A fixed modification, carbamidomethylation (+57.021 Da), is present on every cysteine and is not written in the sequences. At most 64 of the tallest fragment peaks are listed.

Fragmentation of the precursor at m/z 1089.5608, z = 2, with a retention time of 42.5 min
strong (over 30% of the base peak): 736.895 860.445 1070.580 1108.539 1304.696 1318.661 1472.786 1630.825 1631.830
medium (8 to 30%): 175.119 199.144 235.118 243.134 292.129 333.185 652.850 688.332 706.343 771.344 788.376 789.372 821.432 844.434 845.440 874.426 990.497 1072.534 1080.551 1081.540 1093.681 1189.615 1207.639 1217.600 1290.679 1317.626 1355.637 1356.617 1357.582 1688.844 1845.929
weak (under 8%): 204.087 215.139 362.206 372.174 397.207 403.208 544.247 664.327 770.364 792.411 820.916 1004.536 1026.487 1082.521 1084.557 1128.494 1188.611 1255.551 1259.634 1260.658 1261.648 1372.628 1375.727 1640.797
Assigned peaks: 175.12 y1, 199.14 b2, 235.12 int. PH, 292.13 int. YQ, 333.19 y3, 362.21 b3, 403.21 int. PAPH, 652.85 y12^2, 664.33 y6, 688.33 b6-18, 706.34 b6, 736.90 y14^2, 792.41 y15-18^2, 860.45 y8, 874.43 b8, 990.50 y18^2, 1070.58 y10, 1080.55 parent-18^2, 1108.54 b10, 1189.62 y11-18, 1207.64 y11, 1290.68 a12, 1304.70 y12, 1318.66 b12, 1375.73 y13, 1472.79 y14, 1688.84 y16, 1845.93 b17
Proposed peptides:
1. VVYQSEPAPHPIPVTTEGTR 99%
Modified residues: none
Chemical formula: C97H152N26O31
Precursor mass error: -2.1 ppm
Cleavages seen: 12 of 19
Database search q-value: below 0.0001

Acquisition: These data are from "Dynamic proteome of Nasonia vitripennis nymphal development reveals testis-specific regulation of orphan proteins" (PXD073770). This sample is of Nasonia vitripennis origin. The peptides result from digestion with trypsin. These spectra were measured on Q Exactive HF.